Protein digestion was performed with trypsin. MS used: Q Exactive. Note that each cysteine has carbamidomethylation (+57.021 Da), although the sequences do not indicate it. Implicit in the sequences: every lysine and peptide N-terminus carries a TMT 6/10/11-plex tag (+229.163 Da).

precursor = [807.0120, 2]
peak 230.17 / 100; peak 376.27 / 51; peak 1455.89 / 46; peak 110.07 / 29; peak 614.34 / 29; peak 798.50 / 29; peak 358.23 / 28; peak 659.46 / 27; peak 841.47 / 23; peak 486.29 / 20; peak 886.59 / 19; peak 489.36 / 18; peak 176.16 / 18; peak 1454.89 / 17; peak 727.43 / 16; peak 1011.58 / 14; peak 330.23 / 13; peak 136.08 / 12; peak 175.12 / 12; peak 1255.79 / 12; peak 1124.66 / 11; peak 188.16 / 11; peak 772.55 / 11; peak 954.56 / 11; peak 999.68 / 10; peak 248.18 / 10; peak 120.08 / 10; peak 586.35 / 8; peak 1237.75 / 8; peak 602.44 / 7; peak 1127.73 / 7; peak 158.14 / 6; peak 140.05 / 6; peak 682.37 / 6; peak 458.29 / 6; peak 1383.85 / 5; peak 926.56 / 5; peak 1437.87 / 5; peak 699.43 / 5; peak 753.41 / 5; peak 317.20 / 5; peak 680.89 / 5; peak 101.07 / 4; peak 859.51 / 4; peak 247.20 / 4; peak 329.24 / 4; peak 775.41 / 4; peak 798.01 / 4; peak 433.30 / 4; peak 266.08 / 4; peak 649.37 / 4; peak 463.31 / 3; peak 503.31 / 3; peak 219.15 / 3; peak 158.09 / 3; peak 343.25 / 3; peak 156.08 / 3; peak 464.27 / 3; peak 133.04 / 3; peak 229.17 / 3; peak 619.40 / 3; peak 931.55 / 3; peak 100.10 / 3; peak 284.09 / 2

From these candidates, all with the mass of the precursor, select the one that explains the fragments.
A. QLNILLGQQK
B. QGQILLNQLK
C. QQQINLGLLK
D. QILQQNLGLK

Answer: C (QQQINLGLLK). Series b and y, matched ions: 5 for A, 6 for B, 18 for C and 8 for D.

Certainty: very high
Assigned peaks: y1 +K at 376.27; y2 +L at 489.36; y3 +L at 602.44; y4 +G at 659.46; y5 +L at 772.55; y6 +N at 886.59; y7 +I at 999.68; y8 +Q at 1127.73; y9 +Q at 1255.79; b1 +Q at 358.23; b2 +Q at 486.29; b3 +Q at 614.34; b4 +I at 727.43; b5 +N at 841.47; b6 +L at 954.56; b7 +G at 1011.58; b8 +L at 1124.66; b9 +L at 1237.75; a1 at 330.23; a2 at 458.29; a3 at 586.35; a4 at 699.43; a6 at 926.56; precursor-H2O^2 at 798.01; precursor-NH3^2 at 798.50; imm Q at 101.07; intact tag at 230.17